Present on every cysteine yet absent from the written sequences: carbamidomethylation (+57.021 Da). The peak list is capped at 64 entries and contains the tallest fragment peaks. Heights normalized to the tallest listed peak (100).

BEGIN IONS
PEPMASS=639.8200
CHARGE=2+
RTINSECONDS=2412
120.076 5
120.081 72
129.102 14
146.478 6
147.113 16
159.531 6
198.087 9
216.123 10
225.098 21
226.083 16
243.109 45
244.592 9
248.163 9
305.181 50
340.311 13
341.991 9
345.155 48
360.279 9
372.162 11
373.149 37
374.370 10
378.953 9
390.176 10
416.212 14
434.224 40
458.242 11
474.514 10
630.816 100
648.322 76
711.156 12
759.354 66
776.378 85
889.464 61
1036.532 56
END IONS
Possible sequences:
  QNFLQN(deam)VEGTK 0.98
Modified residues: deamidation on N6
Theoretical neutral mass: 1277.6252 Da
Mass error: +0.2 ppm
Organism: Homo sapiens
Neutral mass: 1277.625 Da
Stretches of unproven order: Q1-N2, N6-V7
Marked peaks: 120.081 is immonium F | 129.102 is y1-H2O+ | 147.113 is y1+ | 225.098 is b2-H2O+ | 226.083 is b2-NH3+ | 243.109 is b2+ | 248.163 is y2+ | 305.181 is y3+ | 372.162 is b3-H2O+ | 373.149 is b3-NH3+ | 390.176 is b3+ | 416.212 is y4-H2O+ | 434.224 is y4+ | 630.816 is prec-H2O++ | 648.322 is y6+ | 759.354 is y7-NH3+ | 776.378 is y7+ | 889.464 is y8+ | 1036.532 is y9+

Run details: Species sampled: Homo sapiens. The peptides come from proteins digested with trypsin. Fragmentation technique: HCD.